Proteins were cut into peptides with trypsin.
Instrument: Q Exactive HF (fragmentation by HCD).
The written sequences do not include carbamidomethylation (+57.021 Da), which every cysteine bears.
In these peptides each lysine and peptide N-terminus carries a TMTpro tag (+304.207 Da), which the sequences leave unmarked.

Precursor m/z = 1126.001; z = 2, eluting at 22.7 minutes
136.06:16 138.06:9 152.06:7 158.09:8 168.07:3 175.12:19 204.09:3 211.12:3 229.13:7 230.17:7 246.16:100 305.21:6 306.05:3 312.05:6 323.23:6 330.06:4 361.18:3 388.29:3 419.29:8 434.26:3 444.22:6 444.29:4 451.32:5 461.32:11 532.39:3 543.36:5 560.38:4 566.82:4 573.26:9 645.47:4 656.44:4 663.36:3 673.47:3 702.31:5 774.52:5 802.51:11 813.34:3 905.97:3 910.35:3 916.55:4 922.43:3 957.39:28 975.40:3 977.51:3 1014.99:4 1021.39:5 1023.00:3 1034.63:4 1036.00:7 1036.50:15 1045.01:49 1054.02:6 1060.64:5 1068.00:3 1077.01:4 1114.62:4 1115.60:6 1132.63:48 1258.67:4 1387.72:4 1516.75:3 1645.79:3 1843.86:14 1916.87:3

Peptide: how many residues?
It contains 16 residues.

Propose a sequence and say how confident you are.
#1 RVIENTDGS[+79.9663]EEEM[+15.9949]DAR, high

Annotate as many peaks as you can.
- y2, 246.16
- b7, 1132.63
- y1, 175.12
- b1, 461.32
- b4, 802.51
- y5-CH4SO, 573.26
- y1-NH3, 158.09
- y2-NH3, 229.13
- b7-NH3, 1115.60
- y4-CH4SO, 444.22
- tag ion, 305.21
- y6-CH4SO, 702.31
- y9-H3PO4, 1021.39
- b2-NH3, 543.36
- a4, 774.52
- b7-H2O, 1114.62
- b5, 916.55
- b10-H3PO4, 1387.72
- b3-NH3, 656.44
- b2, 560.38
- b9-H3PO4, 1258.67
- parent-H3PO4²⁺, 1077.01
- a3, 645.47
- a2, 532.39
- b11-H3PO4, 1516.75
- y3, 361.18
- b3, 673.47
- b12-H3PO4, 1645.79

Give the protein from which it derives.
Myosin-11 (Myh11, O08638), residues 1946 to 1961.

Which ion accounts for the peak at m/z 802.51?
The ion b4 gives the peak at m/z 802.51; it corresponds to the first 4 residues (RVIE), charge 1+.